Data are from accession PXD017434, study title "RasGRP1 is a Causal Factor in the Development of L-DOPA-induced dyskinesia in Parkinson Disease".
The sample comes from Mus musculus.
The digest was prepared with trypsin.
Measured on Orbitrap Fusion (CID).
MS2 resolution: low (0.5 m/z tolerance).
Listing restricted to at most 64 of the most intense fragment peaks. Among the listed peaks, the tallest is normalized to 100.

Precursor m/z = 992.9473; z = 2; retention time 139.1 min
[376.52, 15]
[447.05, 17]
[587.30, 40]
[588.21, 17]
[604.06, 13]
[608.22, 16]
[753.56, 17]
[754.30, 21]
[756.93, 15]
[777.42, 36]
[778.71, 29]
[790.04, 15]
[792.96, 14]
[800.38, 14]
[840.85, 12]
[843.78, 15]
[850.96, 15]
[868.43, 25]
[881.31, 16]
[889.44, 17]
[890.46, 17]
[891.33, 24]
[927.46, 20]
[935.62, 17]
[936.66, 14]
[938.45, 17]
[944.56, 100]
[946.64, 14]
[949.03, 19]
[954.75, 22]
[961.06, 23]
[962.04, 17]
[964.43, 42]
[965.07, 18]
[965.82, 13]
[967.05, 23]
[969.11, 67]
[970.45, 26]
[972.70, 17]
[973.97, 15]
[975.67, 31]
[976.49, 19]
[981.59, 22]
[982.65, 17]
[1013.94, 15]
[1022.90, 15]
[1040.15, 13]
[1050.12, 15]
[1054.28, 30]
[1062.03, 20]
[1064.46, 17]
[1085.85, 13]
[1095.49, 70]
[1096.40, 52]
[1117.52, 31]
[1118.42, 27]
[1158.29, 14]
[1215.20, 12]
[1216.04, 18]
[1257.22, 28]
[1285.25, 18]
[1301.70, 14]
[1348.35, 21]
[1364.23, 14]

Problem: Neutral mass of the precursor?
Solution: With 1.00728 as the proton mass, (m/z − 1.00728) × 2 = 1983.880 Da.

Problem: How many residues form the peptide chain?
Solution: 15 amino acid residues.

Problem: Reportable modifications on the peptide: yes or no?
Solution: Yes, report acetylation on the N-terminus, phosphorylation on S12 and a TMT 6/10/11-plex tag on K15.

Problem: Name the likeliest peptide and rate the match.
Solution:
1) (+42.01)-MDSASQDINLNS(+79.97)PNK(+229.16) [confident]

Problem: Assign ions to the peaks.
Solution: b4 at 447.05, y3 at 587.30, y3 13C at 588.21, y4 at 754.30, b7 at 777.42, y5 at 868.43, y6 at 981.59, y6 13C at 982.65, y7 at 1095.49, y7 13C at 1096.40, b10 at 1117.52, b10 13C at 1118.42

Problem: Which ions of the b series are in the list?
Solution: b4, b7 and b10.

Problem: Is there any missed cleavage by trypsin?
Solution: No, none.

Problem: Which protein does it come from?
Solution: Tumor protein D54 (Tpd52l2, Q9CYZ2), residues 1 to 15.